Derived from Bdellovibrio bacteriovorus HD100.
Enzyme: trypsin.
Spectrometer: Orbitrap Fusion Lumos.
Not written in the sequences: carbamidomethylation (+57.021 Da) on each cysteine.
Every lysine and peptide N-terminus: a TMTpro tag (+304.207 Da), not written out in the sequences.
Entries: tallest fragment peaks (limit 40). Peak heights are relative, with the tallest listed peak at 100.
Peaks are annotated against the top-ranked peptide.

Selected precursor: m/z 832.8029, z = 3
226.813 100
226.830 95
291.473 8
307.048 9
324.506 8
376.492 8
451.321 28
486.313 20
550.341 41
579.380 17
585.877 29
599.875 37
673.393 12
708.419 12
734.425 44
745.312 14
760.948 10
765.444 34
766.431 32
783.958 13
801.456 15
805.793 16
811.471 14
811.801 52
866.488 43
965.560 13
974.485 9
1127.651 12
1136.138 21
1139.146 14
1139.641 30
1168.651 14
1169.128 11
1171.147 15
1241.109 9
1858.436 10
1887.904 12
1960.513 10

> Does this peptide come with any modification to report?
Yes, it is modified: oxidation on M6.

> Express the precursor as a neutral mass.
2495.387 Da; that is (m/z − 1.00728) times 3.

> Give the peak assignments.
y1 +K = 451.321; y2 +Q = 579.380; y3 +E = 708.419; y4 +G = 765.444; y5 +T = 866.488; y6 +V = 965.560; b3++ +KYA = 486.313; b4++ +Q = 550.341; b5++ +V = 599.875; b6++ +M(+15.99) = 673.393; b8++ +AD = 766.431; prec-CH4SO+++ = 811.471

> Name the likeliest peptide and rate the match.
KYAQVM(+15.99)ADVTGEQK, 99%

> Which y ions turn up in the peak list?
y1, y2, y3, y4, y5 and y6.